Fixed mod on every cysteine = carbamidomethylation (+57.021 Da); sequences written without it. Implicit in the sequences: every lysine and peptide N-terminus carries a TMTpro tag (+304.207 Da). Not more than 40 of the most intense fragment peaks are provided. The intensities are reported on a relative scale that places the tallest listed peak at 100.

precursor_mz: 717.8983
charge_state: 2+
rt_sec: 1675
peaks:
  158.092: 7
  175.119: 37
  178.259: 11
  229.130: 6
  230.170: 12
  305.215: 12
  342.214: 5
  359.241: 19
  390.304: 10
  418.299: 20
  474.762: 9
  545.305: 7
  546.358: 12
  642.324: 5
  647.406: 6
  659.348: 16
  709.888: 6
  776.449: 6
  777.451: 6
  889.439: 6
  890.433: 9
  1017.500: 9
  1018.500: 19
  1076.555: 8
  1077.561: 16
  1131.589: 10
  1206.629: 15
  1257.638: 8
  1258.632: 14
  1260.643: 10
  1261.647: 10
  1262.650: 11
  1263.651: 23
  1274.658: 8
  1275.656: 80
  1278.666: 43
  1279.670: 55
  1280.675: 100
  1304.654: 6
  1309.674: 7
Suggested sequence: LQTENGELAR (0.99)
Formula: C54[13C]7H104N16[15N]2O21
Monoisotopic mass: 1433.7799 Da
Precursor mass error: +1.5 ppm
Explained intensity: 28%
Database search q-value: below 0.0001
Protein: Myosin-6 (Myh6, Q02566)
Matched peaks: 158.092: y1-NH3+, 175.119: y1+, 229.130: y2-NH3+, 305.215: cleaved tag, 342.214: y3-NH3+, 359.241: y3+, 390.304: a1+, 418.299: b1+, 545.305: y5+, 546.358: b2+, 642.324: y6-NH3+, 647.406: b3+, 659.348: y6+, 776.449: b4+, 889.439: y8+, 1017.500: y9+, 1076.555: b7+

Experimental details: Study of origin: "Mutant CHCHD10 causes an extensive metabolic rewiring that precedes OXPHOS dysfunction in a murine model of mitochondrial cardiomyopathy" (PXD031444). Organism of origin: Mus musculus. Digestion of the proteins employed trypsin. Note that the data were acquired on Orbitrap Fusion Lumos with HCD fragmentation.